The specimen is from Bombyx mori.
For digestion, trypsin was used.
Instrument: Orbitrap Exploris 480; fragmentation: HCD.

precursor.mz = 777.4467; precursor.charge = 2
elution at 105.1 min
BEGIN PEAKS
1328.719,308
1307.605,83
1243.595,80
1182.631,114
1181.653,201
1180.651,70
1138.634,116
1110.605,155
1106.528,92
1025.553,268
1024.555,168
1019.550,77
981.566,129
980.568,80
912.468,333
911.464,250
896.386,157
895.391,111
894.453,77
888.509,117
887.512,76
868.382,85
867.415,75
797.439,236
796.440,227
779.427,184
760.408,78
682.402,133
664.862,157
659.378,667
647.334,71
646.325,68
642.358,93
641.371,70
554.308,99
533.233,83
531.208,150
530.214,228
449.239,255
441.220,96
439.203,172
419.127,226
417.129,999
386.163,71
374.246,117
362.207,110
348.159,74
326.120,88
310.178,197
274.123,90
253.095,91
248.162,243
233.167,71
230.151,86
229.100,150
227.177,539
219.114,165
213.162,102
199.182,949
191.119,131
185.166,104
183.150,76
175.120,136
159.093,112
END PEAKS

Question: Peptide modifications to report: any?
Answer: No reportable modification.

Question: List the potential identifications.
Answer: LIFAENAIKLMYK (confidence 99%)

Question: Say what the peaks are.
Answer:
199.18 → a2
227.18 → b2
310.18 → y2
682.40 → y5
374.25 → b3
554.31 → y4
441.22 → y3
980.57 → y8
348.16 → internal FAE
1180.65 → y10

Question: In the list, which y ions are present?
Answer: y2, y3, y4, y5, y8 and y10.

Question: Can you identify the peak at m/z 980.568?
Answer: m/z 980.568 is due to y8, that is, the last 8 residues (NAIKLMYK), charge 1+.

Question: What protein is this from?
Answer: Low molecular mass lipoprotein 3 (LP3, Q00802), residues 100 to 112; number of other genes with the same peptide: 6.

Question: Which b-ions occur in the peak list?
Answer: b2 and b3.